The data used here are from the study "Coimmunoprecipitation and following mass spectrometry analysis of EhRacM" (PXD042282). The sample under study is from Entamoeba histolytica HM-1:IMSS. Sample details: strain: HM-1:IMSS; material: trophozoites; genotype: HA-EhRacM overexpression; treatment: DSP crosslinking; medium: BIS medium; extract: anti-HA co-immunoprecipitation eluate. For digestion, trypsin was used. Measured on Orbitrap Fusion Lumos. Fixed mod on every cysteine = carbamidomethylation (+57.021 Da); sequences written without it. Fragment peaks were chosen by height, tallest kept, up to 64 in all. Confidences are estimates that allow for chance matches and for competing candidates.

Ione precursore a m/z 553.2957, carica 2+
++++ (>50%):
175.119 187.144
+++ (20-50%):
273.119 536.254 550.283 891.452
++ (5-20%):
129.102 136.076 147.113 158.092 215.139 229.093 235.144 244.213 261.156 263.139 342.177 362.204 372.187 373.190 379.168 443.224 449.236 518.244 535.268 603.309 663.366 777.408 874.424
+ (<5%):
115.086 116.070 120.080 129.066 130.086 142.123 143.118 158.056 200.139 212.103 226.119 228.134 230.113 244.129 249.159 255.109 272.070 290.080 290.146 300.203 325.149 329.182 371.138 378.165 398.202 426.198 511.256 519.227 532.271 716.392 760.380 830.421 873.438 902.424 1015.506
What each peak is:
147.113	y1 +K
261.156	y2 +N
362.204	y3 +T
449.236	y4 +S
550.283	y5 +T
663.366	y6 +L
777.408	y7 +N
891.452	y8 +N
215.139	b2 +TL
329.182	b3 +N
443.224	b4 +N
129.102	y1-H2O
130.086	y1-NH3
244.129	y2-NH3
532.271	y5-H2O
760.380	y7-NH3
873.438	y8-H2O
874.424	y8-NH3
426.198	b4-NH3
187.144	a2
200.139	LN-CO internal
228.134	LN internal
229.093	NN internal
342.177	LNN internal
Possible identities:
1. TLNNLTSTNK	confident
Precursor mass error: -0.6 ppm
Matched intensity: 49%
Bonds covered: 8 of 9
Protein match: Uncharacterized protein (EHI_105170, C4M122)
Neutral mass: 1104.577 Da
Stretches of unproven order: T1-L2